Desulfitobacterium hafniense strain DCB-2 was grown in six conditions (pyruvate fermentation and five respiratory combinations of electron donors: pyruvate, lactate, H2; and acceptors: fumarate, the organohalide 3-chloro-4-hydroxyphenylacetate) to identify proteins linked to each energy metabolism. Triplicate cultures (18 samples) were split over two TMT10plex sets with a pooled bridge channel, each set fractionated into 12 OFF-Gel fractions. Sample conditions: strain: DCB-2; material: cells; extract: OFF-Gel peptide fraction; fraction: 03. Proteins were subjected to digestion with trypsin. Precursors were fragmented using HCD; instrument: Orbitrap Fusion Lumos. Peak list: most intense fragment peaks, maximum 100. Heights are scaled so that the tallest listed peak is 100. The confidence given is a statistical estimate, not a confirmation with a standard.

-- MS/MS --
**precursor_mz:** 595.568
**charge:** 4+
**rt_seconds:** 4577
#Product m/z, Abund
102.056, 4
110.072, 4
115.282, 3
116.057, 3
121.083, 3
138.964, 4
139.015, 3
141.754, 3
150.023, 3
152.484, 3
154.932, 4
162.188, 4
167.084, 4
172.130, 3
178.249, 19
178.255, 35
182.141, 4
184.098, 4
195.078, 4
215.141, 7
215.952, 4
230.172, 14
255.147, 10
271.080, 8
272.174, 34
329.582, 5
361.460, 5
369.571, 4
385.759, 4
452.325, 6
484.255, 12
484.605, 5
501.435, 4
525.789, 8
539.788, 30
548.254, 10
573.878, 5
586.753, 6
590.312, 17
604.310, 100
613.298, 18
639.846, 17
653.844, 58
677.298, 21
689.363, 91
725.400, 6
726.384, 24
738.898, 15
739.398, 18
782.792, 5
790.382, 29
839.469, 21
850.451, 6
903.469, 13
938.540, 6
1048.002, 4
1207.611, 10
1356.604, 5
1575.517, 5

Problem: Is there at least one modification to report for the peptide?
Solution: Yes. The peptide carries the following: a TMT 6/10/11-plex tag on the N-terminus and oxidation on M16.

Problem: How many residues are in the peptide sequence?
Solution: 19 residues.

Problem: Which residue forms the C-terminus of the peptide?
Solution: Arginine, written R.

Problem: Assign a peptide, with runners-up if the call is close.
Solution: (+229.16)-HGRPASNEEVAVLLEM(+15.99)EPR
Confidence: 99%

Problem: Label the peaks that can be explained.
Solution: 604.310 is b9++; 689.363 is b11++; 653.844 is b10++; 272.174 is y2; 539.788 is b8++; 790.382 is y6; 726.384 is y6-CH4SO; 677.298 is y5; 839.469 is y7-CH4SO; 739.398 is b12++ M+1; 613.298 is y5-CH4SO; 738.898 is b12++; 230.172 is tag ion; 903.469 is y7; 484.255 is y4-CH4SO; 255.147 is y2-NH3; 1207.611 is b9; 548.254 is y4; 938.540 is y8-CH4SO; 102.056 is E immonium; 110.072 is H immonium

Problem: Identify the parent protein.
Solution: RNA polymerase, sigma 28 subunit, FliA/WhiG (Dhaf_4127, B8FTP4), residues 112 to 130.

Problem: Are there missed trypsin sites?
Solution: None present.

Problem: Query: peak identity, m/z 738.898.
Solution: Ion b12++ is the peak at m/z 738.898: the first 12 residues (HGRPASNEEVAV), charge 2+.